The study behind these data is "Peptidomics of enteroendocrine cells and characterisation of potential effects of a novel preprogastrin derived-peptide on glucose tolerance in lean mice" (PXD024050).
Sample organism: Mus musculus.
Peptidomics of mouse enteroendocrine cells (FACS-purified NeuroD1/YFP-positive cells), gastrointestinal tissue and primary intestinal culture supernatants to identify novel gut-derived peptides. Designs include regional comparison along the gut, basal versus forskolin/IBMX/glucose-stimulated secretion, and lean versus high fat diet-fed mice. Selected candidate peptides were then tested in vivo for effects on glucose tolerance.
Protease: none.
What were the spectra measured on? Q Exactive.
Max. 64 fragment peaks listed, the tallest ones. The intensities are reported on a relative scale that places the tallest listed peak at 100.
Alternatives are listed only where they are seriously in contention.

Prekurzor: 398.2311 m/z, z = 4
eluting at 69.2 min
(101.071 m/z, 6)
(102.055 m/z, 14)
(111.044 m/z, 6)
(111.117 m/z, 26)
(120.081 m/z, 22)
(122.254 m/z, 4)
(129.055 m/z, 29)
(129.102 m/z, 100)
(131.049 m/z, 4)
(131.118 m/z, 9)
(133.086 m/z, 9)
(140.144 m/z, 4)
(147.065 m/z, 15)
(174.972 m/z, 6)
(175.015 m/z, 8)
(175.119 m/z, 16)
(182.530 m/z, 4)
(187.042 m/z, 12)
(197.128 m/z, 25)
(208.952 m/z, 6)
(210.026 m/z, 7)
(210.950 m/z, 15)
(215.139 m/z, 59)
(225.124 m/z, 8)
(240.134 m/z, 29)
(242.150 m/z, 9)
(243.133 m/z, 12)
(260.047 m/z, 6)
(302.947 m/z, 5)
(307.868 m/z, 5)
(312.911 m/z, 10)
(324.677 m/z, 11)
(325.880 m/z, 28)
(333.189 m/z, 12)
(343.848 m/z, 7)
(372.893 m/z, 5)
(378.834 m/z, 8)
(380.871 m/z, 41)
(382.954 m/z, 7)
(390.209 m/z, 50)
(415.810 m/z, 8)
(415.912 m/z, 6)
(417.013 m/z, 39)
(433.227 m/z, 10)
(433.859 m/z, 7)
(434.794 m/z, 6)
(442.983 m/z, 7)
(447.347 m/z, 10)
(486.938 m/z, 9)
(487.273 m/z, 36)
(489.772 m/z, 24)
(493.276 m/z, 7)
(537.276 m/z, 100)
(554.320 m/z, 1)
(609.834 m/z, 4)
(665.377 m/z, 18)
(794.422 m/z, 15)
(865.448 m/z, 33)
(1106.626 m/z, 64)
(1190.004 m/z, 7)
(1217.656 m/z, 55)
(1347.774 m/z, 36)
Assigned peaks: 175.119: y1 +R | 390.209: y3 +SQ | 537.276: y4 +F | 665.377: y5 +K | 333.189: y5^2 | 794.422: y6 +E | 865.448: y7 +A | 433.227: y7^2 | 489.772: y8^2 +I | 1106.626: y9 +K | 1347.774: y11 +LQ | 243.133: b2 +LE | 324.677: y5-NH3^2 | 1217.656: y10-NH3 | 225.124: b2-H2O | 215.139: a2 | 242.150: internal LQ | 101.071: imm. Q | 102.055: imm. E | 120.081: imm. F
Sequence: LELQKIAEKFSQR
Reliability: 0.99
PTMs: none | Calculated monoisotopic mass: 1588.8937 Da | Matched intensity: 49% | Backbone bonds with an ion: 9 of 12 | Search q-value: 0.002 | Measured neutral mass: 1588.895 Da